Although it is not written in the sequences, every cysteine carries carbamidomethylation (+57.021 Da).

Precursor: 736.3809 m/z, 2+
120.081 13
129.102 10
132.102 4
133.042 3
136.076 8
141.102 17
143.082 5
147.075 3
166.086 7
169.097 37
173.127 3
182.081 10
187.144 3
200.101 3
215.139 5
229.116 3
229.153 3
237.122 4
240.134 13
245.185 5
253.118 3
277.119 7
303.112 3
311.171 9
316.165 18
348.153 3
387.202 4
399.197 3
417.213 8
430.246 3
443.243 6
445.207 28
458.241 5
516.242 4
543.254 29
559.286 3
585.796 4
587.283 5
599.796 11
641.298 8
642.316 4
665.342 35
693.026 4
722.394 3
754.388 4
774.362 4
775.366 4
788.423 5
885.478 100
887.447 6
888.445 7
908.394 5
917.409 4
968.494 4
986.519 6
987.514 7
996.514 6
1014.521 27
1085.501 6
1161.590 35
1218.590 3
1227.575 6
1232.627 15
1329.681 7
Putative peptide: AAPAFEPGRQSDLL (prob. 99%)
Molecular formula: C65H102N18O21 | Cleavages seen: 8 of 13 | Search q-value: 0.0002 | Protein's organism: Homo sapiens
Matched peaks: 120.08 imm(F); 132.10 y1; 141.10 int(AP-CO); 143.08 b2; 169.10 int(AP); 229.12 int(DL); 240.13 b3; 245.19 y2; 277.12 int(FE); 311.17 b4; 316.17 int(PAF); 348.15 int(AFE); 387.20 int(APAF); 430.25 a5; 443.24 y8++; 445.21 int(PAFE); 458.24 b5; 559.29 a6; 587.28 b6; 641.30 int(PGRQSD); 665.34 y12++; 788.42 y7; 885.48 y8; 996.51 y9-H2O; 1014.52 y9; 1161.59 y10; 1227.58 b12; 1232.63 y11; 1329.68 y12

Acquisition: The sample derives from Homo sapiens. Recorded for this sample: strain: HEK 293T; extract: chymotrypsin digest. Proteolysis was carried out with chymotrypsin. The spectra come from Q Exactive, and fragmentation was by HCD.